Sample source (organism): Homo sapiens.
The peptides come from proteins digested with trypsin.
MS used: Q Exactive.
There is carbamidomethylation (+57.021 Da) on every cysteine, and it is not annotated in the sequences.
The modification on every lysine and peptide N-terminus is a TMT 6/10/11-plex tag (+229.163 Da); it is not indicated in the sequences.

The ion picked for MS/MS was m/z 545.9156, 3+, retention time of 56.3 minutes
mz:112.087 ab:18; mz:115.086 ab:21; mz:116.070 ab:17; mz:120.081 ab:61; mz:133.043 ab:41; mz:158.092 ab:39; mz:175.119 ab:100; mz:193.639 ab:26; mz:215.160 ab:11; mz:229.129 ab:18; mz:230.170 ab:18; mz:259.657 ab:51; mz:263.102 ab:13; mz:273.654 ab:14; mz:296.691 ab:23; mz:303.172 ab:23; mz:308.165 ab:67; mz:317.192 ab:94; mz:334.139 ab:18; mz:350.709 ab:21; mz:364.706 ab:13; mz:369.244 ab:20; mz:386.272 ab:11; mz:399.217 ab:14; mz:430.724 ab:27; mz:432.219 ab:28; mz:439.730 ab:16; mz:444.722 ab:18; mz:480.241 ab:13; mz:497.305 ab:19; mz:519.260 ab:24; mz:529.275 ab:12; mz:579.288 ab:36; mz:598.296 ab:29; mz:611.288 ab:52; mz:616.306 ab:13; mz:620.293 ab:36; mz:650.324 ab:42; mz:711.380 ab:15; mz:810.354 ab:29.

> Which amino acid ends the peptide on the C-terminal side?
Arginine, R.

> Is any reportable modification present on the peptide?
Yes, this peptide has phosphorylation on S3.

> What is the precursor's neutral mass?
Subtract 1.00728 from the m/z and multiply the result by 3: 1634.725 Da.

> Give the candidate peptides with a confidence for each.
- RCS[+79.9663]LCAFDAAR (prob. 99%)

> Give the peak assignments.
175.119 = y1, 317.192 = y3, 308.165 = b3-H3PO4 2+, 120.081 = F immonium, 611.288 = b8-H3PO4 2+, 650.324 = y6, 133.043 = C(cam) immonium, 158.092 = y1-NH3, 579.288 = y5, 810.354 = y7, 432.219 = y4, 193.639 = b1 2+, 230.170 = intact tag, 229.129 = y2-NH3, 112.087 = R-NH3 immonium, 444.722 = b5-H3PO4 2+, 334.139 = int AFD, 273.654 = b2 2+, 263.102 = int FD, 364.706 = b4-H3PO4 2+, 480.241 = b6-H3PO4 2+, 529.275 = b2-NH3, 386.272 = b1

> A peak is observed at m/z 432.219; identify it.
m/z: 432.219 | Ion: y4 | Description: the last 4 residues (DAAR), charge 1+

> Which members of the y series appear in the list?
y1, y3, y4, y5, y6 and y7.

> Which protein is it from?
Keratinocyte-associated protein 3 (KRTCAP3, Q53RY4), residues 3 to 13.

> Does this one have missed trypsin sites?
1 altogether: after R1.